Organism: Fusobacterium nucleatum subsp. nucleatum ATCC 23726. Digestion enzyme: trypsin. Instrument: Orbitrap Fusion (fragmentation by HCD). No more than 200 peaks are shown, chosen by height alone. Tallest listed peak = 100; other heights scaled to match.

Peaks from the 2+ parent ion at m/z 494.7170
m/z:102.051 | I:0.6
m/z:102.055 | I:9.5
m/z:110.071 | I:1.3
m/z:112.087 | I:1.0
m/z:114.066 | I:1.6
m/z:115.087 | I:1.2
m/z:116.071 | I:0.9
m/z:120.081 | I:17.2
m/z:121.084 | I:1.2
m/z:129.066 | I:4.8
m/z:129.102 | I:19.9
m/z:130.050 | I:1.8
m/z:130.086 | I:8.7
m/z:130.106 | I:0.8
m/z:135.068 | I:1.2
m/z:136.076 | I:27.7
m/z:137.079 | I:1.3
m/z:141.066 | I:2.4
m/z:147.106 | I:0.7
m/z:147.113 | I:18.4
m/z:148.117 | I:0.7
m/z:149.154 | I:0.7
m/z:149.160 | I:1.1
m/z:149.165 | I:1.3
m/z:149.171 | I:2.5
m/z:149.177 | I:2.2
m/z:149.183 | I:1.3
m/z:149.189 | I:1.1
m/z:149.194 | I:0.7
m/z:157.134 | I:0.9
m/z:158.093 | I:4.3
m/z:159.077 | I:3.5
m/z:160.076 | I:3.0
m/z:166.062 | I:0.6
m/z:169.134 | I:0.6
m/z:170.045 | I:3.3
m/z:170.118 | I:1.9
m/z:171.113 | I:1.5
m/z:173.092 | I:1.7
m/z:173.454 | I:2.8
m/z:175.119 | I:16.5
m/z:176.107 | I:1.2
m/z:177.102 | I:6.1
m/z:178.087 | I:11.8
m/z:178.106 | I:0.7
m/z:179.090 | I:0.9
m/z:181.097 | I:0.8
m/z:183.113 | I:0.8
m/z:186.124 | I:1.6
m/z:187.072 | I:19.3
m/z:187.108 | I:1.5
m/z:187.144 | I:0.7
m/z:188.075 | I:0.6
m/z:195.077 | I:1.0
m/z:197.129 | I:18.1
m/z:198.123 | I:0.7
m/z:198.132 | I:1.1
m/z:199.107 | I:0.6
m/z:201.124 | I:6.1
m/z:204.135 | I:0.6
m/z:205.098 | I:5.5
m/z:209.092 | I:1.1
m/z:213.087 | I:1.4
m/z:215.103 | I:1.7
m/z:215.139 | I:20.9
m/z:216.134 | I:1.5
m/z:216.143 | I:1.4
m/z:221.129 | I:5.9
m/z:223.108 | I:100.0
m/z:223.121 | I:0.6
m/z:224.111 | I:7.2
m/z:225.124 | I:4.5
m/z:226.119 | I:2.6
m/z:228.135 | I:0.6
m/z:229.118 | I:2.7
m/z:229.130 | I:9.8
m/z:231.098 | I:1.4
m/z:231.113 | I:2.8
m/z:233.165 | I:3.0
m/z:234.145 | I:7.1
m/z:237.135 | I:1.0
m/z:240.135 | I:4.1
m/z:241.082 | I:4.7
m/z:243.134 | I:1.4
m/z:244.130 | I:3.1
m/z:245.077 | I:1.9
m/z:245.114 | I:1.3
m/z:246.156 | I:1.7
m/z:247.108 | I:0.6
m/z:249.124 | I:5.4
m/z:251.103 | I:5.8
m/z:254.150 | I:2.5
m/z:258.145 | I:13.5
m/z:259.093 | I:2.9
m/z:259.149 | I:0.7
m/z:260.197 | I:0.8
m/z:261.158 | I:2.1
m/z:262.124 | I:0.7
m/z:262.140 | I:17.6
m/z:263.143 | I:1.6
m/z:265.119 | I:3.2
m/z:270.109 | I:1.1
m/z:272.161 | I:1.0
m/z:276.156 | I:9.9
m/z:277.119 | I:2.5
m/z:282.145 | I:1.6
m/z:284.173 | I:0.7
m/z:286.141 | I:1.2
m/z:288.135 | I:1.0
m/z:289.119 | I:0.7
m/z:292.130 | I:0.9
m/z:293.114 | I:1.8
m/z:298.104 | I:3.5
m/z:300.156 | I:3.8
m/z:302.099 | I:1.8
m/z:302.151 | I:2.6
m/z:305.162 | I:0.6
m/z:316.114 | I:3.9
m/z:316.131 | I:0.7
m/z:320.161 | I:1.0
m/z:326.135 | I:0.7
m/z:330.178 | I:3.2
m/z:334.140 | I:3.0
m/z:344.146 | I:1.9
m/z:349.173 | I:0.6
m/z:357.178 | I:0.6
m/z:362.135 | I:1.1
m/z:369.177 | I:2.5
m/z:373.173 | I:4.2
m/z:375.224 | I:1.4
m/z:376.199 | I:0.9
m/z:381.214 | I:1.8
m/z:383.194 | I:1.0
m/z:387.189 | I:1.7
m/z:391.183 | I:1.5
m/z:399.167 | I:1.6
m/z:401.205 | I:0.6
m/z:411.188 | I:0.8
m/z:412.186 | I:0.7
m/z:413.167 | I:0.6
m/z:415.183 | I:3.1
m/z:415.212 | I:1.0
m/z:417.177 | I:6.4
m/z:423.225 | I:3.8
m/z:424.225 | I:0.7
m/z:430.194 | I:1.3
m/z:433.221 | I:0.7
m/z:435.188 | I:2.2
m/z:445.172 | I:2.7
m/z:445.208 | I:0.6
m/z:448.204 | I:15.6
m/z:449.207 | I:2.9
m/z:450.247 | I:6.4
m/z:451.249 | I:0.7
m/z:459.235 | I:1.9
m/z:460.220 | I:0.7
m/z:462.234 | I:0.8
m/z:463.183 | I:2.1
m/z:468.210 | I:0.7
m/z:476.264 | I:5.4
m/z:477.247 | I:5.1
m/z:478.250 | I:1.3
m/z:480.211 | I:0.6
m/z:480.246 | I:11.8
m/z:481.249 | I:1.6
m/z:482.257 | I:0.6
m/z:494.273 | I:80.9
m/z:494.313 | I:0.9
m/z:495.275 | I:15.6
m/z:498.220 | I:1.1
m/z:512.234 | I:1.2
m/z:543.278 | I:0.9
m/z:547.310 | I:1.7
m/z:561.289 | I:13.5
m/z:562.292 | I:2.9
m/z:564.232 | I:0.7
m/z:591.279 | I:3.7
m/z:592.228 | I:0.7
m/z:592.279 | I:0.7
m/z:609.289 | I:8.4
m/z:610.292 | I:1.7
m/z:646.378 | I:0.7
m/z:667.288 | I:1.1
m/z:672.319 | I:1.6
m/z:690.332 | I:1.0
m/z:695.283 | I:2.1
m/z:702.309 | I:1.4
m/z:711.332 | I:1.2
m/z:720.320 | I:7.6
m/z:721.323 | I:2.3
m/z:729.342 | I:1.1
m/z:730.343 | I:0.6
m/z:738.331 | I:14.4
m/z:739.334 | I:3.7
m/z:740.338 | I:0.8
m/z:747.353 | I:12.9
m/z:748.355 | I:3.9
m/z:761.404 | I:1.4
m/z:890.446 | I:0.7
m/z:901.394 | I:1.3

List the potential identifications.
SYEEGFEK
Certainty: high, 99%

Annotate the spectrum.
imm. E = 102.06; imm. F = 120.08; imm. F iso1 = 121.08; y1-H2O = 129.10; y1-NH3 = 130.09; y1-H2O iso1 = 130.11; imm. Y = 136.08; imm. Y iso1 = 137.08; y1 = 147.11; y1 iso1 = 148.12; a2 = 223.11; a2 iso1 = 224.11; b2 = 251.10; y2-H2O = 258.15; y2-H2O iso1 = 259.15; y2 = 276.16; EEG-H2O internal = 298.10; EEG internal = 316.11; EGF-H2O internal = 316.13; EGF internal = 334.14; b3-H2O = 362.14; y3 = 423.23; y3 iso1 = 424.23; y4-H2O = 462.23; EEGF internal = 463.18; y4 = 480.25; y4 iso1 = 481.25; y4 iso2 = 482.26; y5-H2O = 591.28; y5-H2O iso1 = 592.28; y5 = 609.29; y5 iso1 = 610.29; y6-H2O = 720.32; y6-H2O iso1 = 721.32; y6 = 738.33; y6 iso1 = 739.33; y6 iso2 = 740.34; y7 = 901.39
Another precursor seems to contribute: EIGELGEDK, 2+, precursor 495.24. Ions: b2 = 243.13; y2 = 262.14; b3 = 300.16; y3 = 391.18; y4 = 448.20; y5 = 561.29; y6 = 690.33; y7 = 747.35